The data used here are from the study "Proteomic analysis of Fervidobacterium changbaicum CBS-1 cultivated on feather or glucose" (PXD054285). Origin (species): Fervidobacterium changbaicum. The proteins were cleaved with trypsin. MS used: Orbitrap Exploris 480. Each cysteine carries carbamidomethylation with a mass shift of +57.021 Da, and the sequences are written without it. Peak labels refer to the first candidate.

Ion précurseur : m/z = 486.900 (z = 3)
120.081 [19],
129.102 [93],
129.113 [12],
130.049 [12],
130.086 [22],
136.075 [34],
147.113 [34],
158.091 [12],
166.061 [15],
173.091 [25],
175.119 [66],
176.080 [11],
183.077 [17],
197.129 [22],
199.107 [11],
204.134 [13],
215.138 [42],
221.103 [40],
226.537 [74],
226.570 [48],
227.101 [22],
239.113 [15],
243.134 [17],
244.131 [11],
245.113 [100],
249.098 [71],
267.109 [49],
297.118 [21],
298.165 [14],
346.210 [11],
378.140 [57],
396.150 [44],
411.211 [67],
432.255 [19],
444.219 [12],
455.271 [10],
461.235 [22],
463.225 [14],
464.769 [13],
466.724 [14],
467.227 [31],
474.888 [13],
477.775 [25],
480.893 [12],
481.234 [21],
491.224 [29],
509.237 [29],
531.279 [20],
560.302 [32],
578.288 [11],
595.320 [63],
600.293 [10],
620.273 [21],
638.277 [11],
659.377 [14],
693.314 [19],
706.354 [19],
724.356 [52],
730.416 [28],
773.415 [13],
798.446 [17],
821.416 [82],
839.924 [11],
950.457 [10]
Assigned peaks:
y1 +K	147.113
y3 +RE	432.255
y4 +Y	595.320
y4²⁺	298.165
y5 +E	724.356
y6 +P	821.416
y6²⁺	411.211
y7 +E	950.457
b2 +EH	267.109
b3 +E	396.150
b4 +L	509.237
b5 +E	638.277
y1-H2O	129.102
y1-NH3	130.086
y4-NH3	578.288
y5-H2O	706.354
y7-H2O²⁺	466.724
b2-H2O	249.098
b3-H2O	378.140
b4-H2O	491.224
b5-H2O	620.273
a2	239.113
precursor-H2O³⁺	480.893
int EP-CO	199.107
int EL-CO	215.138
int EP	227.101
int EL	243.134
imm. R	129.113
imm. Y	136.075
Peptide call: EHELEPEYREK (0.99)
Theoretical neutral mass: 1457.6787 Da
Cleavages seen: 8 of 10
Observed mass: 1457.678 Da
Peptide ends: one end was not made by the enzyme